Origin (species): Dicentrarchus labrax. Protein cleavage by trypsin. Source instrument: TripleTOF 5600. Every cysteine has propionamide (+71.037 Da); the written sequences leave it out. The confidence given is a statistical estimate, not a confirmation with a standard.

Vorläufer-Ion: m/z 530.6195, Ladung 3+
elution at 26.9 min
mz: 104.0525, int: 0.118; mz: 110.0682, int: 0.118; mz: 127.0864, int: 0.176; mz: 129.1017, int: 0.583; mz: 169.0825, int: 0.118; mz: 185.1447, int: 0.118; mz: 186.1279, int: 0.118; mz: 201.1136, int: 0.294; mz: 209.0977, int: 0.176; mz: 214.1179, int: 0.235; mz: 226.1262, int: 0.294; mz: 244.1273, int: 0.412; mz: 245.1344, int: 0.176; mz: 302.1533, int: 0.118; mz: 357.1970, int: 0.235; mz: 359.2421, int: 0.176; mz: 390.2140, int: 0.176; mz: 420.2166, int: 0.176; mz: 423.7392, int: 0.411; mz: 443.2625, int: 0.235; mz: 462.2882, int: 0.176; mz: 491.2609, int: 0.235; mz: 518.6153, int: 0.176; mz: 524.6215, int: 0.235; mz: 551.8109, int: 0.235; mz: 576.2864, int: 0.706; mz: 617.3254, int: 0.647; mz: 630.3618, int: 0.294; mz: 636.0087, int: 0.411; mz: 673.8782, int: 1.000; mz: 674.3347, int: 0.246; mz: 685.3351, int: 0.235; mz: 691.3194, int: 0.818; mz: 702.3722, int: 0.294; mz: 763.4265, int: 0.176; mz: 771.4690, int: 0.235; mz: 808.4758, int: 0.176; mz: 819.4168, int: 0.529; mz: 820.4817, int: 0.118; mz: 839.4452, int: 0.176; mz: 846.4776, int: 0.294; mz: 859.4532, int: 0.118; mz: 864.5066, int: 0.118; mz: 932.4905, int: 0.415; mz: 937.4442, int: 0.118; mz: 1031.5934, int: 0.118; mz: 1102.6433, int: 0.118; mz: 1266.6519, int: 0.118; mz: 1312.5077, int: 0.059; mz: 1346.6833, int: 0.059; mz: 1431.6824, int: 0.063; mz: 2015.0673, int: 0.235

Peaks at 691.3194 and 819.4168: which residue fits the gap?
The spacing of 128.0974 matches lysine (K), whose residue mass is 128.0950.

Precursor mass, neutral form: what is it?
Take the m/z, subtract 1.00728, multiply what remains by 3, and you get 1588.837 Da.

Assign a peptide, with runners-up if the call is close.
DKIMAVIKDWGTGR (99%)

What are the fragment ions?
104.0525 -> Imm-M, 244.1273 -> b2, 302.1533 -> int. MAV, 390.2140 -> y4, 524.6215 -> prec-H2O^3, 551.8109 -> y10^2, 576.2864 -> y5, 617.3254 -> y11^2, 673.8782 -> y12^2, 691.3194 -> y6, 819.4168 -> y7, 932.4905 -> y8